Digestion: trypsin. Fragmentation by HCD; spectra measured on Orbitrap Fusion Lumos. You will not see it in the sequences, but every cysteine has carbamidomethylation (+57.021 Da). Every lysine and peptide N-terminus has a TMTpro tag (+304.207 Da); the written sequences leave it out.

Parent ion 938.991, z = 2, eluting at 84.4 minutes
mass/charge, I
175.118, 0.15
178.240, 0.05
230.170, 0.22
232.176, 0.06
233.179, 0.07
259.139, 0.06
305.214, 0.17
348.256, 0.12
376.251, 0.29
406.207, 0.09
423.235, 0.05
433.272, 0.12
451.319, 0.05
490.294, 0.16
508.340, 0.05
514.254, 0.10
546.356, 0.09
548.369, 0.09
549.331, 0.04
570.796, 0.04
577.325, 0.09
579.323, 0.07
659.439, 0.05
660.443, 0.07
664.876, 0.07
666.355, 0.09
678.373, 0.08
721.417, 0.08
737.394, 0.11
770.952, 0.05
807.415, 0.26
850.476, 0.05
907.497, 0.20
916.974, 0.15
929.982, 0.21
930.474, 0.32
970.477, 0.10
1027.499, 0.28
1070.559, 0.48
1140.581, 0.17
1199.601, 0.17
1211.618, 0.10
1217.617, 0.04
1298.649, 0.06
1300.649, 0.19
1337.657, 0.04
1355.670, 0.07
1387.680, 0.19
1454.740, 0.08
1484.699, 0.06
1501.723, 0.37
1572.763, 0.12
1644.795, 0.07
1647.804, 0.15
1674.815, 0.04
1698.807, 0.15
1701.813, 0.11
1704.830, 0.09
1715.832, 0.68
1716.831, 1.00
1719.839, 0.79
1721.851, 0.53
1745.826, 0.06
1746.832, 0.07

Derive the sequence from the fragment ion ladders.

For the precursor at m/z 938.991 in charge state 2+, the neutral mass is 1875.967 Da.

y series, C-terminal end first, starting from the mass of water plus a proton (19.018):
y1 175.118: +156.100 = R
y3 423.235: +248.117 = a mass that would fit F + T
y ion 579.323: +156.088 = a mass that would fit R, or G + V
y ion 666.355: +87.032 = S
y ion 737.394: +71.039 = A
y ion 850.476: +113.082 = L/I
y ion 907.497: +57.021 = G
y ion 1070.559: +163.062 = Y
y ion 1199.601: +129.042 = E
y ion 1300.649: +101.048 = T
y ion 1387.680: +87.031 = S
y ion 1501.723: +114.043 = N
The whole peptide (MH+) lies 375.25 above the last y ion, matching A with the terminal +304.21

The b-ion series, read from the N-terminus, with a start of 1.007 (one proton):
b1 376.251: +375.244 = A with the terminal +304.21
b2 490.294: +114.043 = N
b3 577.325: +87.031 = S
b4 678.373: +101.048 = T
b5 807.415: +129.042 = E
b6 970.477: +163.062 = Y
b7 1027.499: +57.022 = G
b8 1140.581: +113.082 = L/I
b9 1211.618: +71.037 = A
b10 1298.649: +87.031 = S
b11 1355.670: +57.021 = G
b12 1454.740: +99.070 = V
From the last b ion to the whole peptide (MH+ - H2O): 404.22 = an unassigned stretch

Together the steps give ANSTEYGLASGV[248.117 Da]R, with each open stretch written as its mass. L is written for L/I.

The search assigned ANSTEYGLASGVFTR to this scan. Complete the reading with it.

248.117: FT, 248.116 by calculation
Its calculated mass is 1875.965 Da, and the precursor gives 1875.967.

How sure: 99%
Annotated peaks: [(175.118, "y1"), (423.235, "y3"), (579.323, "y5"), (666.355, "y6"), (737.394, "y7"), (850.476, "y8"), (907.497, "y9"), (1070.559, "y10"), (1199.601, "y11"), (1300.649, "y12"), (1387.680, "y13"), (1501.723, "y14"), (376.251, "b1"), (490.294, "b2"), (577.325, "b3"), (678.373, "b4"), (807.415, "b5"), (970.477, "b6"), (1027.499, "b7"), (1140.581, "b8"), (1211.618, "b9"), (1298.649, "b10"), (1355.670, "b11"), (1454.740, "b12"), (259.139, "y2-17"), (406.207, "y3-17"), (1484.699, "y14-17"), (1337.657, "b11-18"), (348.256, "a1"), (549.331, "a3"), (929.982, "precursor-18^2"), (930.474, "precursor-17^2"), (305.214, "cleaved tag")]